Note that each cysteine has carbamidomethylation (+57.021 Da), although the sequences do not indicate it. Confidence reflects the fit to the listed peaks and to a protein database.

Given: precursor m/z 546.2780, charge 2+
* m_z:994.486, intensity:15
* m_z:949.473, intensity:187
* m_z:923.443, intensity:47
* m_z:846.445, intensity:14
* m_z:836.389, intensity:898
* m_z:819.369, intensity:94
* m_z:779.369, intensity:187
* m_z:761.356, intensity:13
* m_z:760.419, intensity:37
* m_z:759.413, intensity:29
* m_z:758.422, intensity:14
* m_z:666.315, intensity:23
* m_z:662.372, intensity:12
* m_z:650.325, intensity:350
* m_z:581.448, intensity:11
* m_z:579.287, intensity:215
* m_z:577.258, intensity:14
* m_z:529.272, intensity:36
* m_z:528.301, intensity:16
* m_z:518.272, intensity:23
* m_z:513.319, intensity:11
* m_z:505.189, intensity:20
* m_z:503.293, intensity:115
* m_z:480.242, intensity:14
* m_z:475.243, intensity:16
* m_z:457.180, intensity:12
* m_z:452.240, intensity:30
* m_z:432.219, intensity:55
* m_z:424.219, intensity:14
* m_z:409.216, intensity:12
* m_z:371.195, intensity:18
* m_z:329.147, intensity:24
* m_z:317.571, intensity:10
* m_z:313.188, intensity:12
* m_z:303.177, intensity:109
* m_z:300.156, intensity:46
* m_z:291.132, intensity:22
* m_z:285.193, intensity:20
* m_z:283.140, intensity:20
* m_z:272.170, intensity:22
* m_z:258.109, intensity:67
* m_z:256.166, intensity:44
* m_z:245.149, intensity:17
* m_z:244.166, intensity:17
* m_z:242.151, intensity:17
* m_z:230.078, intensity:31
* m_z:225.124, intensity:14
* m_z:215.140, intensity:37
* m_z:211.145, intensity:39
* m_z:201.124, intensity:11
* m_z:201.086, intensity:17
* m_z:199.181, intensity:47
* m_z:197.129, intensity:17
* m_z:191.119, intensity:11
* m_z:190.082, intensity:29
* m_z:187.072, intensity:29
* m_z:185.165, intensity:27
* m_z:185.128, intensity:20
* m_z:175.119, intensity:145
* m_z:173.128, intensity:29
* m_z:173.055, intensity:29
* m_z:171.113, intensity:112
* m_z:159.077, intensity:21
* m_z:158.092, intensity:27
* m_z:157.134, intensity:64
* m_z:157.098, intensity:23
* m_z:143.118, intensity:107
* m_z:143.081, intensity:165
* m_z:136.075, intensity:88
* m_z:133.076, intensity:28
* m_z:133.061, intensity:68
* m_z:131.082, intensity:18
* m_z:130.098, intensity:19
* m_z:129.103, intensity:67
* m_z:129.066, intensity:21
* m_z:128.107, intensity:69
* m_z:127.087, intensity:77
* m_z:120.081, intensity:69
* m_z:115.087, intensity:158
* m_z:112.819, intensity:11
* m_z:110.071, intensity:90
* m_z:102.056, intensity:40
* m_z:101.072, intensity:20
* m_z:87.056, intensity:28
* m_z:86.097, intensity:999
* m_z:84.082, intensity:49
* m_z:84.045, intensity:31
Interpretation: AALGEAFEQR, probability 99%
Modifications: none | Calculated monoisotopic mass: 1090.5407 Da | Precursor mass error: +0.7 ppm | Intensity explained: 73% | Bond coverage: 8 of 9 | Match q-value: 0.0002 | Measured neutral mass: 1090.541 Da | Order not fixed by the main ion series: none
Interpreted peaks: imm(E-H2O) (84.045) | imm(L/I) (86.097) | imm(Q) (101.072) | imm(E) (102.056) | a2+ (115.087) | imm(F) (120.081) | b2+ (143.081) | internal LG-CO (143.118) | internal AL-CO (157.134) | y1-NH3+ (158.092) | internal GE-CO (159.077) | internal LG (171.113) | y1+ (175.119) | internal AL (185.128) | internal GE (187.072) | internal EA (201.086) | internal ALG (242.151) | b3+ (256.166) | internal EQ (258.109) | a4+ (285.193) | internal LGE (300.156) | y2+ (303.177) | b4+ (313.188) | internal ALGE (371.195) | b5-H2O+ (424.219) | y3+ (432.219) | y8++ (475.243) | y4+ (579.287) | y5+ (650.325) | y6-H2O+ (761.356) | y6+ (779.369) | y7-NH3+ (819.369) | y7+ (836.389) | y8+ (949.473)

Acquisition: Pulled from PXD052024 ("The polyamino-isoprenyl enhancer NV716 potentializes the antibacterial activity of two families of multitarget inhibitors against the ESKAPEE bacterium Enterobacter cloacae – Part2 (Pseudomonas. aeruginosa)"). Sample organism: Pseudomonas aeruginosa BWHPSA046. Sample conditions: strain: PAO1; material: total cell lysate; extract: streptavidin enrichment of desthiobiotin-clicked proteins. Protease for the digest: trypsin. Note that the instrument was Q Exactive Plus. Charge deconvolution was applied to those fragments whose charge was readable.